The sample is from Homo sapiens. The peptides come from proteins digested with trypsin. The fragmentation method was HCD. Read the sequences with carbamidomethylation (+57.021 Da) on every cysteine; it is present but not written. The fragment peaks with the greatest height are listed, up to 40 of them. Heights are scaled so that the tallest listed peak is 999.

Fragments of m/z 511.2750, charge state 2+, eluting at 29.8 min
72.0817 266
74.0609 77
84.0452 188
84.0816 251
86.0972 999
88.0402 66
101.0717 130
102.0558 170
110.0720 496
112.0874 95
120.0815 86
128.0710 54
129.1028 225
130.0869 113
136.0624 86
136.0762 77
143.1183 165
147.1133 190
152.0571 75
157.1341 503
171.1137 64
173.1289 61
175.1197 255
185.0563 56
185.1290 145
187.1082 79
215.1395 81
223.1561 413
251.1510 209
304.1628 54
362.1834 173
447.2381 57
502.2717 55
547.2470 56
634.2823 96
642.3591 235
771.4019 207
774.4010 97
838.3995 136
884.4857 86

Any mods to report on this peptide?
Nope.

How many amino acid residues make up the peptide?
9 residues in total.

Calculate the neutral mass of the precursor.
That works out to 1020.535 Da: (m/z − 1.00728) × 2.

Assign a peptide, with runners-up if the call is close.
- HIEPELAGR: confident

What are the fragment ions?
{"immonium L/I": 86.0972, "internal-LA-CO": 157.1341, "immonium H": 110.0720, "a2": 223.1561, "y1": 175.1197, "y6": 642.3591, "b2": 251.1510, "y7": 771.4019, "immonium E-H2O": 84.0452, "b3-H2O": 362.1834, "immonium E": 102.0558, "internal-LA": 185.1290, "immonium R-NH3": 112.0874, "y8": 884.4857, "precursor-H2O++": 502.2717}

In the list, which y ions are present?
y1, y6, y7 and y8.

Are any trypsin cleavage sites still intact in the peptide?
No missed cleavages.